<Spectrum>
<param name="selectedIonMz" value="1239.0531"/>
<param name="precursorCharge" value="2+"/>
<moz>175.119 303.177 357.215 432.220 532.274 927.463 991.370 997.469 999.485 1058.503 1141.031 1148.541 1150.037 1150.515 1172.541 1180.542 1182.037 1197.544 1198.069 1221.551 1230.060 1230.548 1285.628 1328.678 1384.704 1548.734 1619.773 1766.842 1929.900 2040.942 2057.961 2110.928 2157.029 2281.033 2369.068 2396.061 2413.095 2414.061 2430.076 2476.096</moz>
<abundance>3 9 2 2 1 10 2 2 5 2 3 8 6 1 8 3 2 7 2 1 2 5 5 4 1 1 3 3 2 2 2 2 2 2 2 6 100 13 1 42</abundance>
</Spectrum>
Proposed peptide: DQQSAFYEILNM(+15.99)PNLNEEQR with a sodium ion in place of a proton (+21.982 Da) (unlocalised)
Probability: 40%
Not ruled out: anything else, 60%
Precursor neutral mass: 2476.092 Da
Peak identities:
mz,ion
303.177,y2
1172.541,y19-H2O++
1230.548,p-NH3++
999.485,y8
175.119,y1
432.220,y3
991.370,b8
2110.928,b18-CH4SO

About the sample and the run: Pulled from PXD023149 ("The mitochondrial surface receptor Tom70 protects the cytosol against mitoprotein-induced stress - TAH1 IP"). The sample originates from Saccharomyces cerevisiae. Recorded for this sample: material: cell lysate; extract: GFP-Trap immunoprecipitate. Cleaved with trypsin. Acquisition instrument: Q Exactive HF. Multiply charged fragments may be listed at their singly charged m/z, since the data were charge-deconvoluted.